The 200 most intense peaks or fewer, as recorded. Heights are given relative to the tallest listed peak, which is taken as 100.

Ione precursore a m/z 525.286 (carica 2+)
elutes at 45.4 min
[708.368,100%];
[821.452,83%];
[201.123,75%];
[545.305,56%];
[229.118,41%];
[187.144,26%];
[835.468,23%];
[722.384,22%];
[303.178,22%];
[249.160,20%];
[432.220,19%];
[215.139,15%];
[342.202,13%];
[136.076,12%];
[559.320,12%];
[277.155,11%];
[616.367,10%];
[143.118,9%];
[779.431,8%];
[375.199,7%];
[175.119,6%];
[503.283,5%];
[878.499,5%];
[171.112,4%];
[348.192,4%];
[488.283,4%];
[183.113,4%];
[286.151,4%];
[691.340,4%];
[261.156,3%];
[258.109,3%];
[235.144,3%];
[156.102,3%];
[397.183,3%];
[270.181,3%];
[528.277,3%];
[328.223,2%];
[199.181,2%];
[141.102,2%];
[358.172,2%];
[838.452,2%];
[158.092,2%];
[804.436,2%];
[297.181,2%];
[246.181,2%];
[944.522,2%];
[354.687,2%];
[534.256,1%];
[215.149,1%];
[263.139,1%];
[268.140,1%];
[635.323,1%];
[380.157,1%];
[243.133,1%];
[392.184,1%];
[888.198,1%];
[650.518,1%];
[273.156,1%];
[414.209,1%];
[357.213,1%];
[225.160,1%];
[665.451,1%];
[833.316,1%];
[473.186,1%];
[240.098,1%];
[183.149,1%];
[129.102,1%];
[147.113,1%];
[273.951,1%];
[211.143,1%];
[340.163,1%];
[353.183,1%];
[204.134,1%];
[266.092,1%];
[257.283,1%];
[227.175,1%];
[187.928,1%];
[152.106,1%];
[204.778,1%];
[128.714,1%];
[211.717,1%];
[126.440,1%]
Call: DILYIEQR
Conf.: 99%
Lower-ranked matches: nothing close
Modified residues: none
Chemical formula: C47H76N12O15
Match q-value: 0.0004
Order not shown by the fragments: D1-I2
Annotation:
y5	708.37
y6	821.45
a2	201.12
y4	545.31
b2	229.12
y2	303.18
internal LY-CO	249.16
y3	432.22
b3	342.20
Imm-Y	136.08
internal LY	277.16
y1	175.12
y2-NH3	286.15
y5-NH3	691.34
internal EQ	258.11
y4-NH3	528.28
internal IL-CO	199.18
y1-NH3	158.09
y5²⁺	354.69
internal YIEQ	534.26
internal IE	243.13
y4²⁺	273.16
y3-H2O	414.21
internal EQ-H2O	240.10
internal IL	227.18
Probably co-isolated: TLLYAINGGK/2 at m/z 525.30, with y1 147.11, y2 204.13, b2 215.14, y3 261.16, b3 328.22, y4 375.20, y5 488.28, y6 559.32, y7 722.38, y8 835.47

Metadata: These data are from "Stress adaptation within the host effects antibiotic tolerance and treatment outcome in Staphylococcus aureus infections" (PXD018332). Sample origin: Staphylococcus aureus. The sample: extract: insoluble protein fraction, trypsin digest. The proteins had been digested by trypsin. Acquisition instrument: Q Exactive.